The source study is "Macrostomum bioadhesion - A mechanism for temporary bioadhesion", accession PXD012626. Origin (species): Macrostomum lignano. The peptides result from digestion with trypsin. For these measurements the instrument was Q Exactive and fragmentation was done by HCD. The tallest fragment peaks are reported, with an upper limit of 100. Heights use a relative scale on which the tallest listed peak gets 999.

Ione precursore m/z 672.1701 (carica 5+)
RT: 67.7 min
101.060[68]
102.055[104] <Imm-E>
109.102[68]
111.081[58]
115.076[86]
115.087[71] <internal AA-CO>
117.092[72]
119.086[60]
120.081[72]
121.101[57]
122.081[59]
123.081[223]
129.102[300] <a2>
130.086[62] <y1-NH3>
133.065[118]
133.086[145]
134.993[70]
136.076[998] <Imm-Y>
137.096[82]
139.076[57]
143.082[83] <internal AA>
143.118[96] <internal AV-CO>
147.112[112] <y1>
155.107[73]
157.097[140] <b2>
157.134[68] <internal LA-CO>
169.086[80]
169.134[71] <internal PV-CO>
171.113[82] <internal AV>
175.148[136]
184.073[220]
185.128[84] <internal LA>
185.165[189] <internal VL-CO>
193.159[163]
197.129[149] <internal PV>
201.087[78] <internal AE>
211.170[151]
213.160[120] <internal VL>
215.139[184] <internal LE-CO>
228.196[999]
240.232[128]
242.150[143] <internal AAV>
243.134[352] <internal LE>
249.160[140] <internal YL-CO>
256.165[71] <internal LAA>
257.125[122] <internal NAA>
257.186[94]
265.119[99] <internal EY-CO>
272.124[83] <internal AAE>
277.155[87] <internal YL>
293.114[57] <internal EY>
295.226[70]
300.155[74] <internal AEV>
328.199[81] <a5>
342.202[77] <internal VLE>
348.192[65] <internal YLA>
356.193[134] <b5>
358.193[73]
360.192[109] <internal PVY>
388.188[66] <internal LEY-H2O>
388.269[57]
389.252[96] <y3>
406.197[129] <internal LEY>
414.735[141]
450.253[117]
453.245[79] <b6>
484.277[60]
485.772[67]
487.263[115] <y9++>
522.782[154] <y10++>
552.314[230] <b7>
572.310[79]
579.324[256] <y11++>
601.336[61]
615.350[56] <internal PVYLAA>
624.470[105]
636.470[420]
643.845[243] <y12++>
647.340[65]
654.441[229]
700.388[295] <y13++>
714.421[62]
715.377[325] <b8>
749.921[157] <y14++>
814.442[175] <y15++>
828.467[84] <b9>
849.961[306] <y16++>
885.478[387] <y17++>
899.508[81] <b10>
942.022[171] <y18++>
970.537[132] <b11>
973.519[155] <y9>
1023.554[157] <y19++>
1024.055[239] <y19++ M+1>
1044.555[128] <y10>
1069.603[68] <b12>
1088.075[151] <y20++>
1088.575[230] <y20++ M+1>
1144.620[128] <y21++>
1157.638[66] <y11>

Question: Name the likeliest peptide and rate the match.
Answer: VGAGAPVYLAAVLEYLAAEVLELAGNAARDNKK - 0.99

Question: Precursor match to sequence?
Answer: Calc. m/z 672.1701, error 0.0 ppm.

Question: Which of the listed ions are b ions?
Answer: b2, b5, b6, b7, b8, b9, b10, b11 and b12.